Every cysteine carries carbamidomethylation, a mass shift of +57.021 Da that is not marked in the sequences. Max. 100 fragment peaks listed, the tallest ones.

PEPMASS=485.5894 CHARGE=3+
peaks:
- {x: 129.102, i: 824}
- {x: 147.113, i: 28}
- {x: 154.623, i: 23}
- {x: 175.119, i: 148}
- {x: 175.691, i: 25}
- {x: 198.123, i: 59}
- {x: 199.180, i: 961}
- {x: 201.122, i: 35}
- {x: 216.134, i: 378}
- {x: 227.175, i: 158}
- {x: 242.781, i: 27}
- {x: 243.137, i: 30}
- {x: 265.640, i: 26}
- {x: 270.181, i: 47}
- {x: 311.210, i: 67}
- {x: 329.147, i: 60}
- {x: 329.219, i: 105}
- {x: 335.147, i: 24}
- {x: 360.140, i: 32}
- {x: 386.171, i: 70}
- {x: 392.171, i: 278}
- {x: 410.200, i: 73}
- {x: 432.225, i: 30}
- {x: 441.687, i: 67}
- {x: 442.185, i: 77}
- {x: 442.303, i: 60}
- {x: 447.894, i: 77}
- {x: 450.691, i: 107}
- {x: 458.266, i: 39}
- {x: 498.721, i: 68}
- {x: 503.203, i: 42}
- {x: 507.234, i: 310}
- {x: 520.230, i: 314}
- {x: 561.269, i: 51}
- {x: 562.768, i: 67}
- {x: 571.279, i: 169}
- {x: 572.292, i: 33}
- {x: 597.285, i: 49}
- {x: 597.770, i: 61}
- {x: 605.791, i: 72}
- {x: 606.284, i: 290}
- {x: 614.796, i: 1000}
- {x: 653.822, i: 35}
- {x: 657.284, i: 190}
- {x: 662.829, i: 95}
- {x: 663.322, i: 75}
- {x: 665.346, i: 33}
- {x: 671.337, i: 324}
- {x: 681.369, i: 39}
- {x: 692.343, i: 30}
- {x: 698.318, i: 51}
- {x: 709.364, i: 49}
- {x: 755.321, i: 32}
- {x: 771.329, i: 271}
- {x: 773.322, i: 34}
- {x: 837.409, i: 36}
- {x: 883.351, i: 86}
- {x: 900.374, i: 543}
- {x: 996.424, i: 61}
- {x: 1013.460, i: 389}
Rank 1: IISKIENHQGCR
Probability: 99%
Modified residues: only the fixed ones
Molecular formula: C60H103N21O19S
Matched intensity: 79%
Bonds covered: 11 of 11
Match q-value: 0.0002
Measured neutral mass: 1453.746 Da
Stretches of unproven order: none
Fragment matches: y1 = 175.119, internal SK-H2O = 198.123, a2 = 199.180, internal IS = 201.122, internal SK = 216.134, b2 = 227.175, internal ISK-H2O = 311.210, y5^2 = 329.147, internal ISK = 329.219, y2 = 335.147, y6^2 = 386.171, y3 = 392.171, y10^3 = 410.200, y7-H2O^2 = 441.687, b4 = 442.303, y11^3 = 447.894, y7^2 = 450.691, y8-NH3^2 = 498.721, y4-NH3 = 503.203, y8^2 = 507.234, y4 = 520.230, y9-NH3^2 = 562.768, y9^2 = 571.279, y10-H2O^2 = 605.791, y10-NH3^2 = 606.284, y10^2 = 614.796, y5 = 657.284, y11-NH3^2 = 662.829, y11^2 = 671.337, y6 = 771.329, y7-NH3 = 883.351, y7 = 900.374, y8-NH3 = 996.424, y8 = 1013.460

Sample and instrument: The enzyme used for digestion was trypsin. The measurements were made on Q Exactive HF.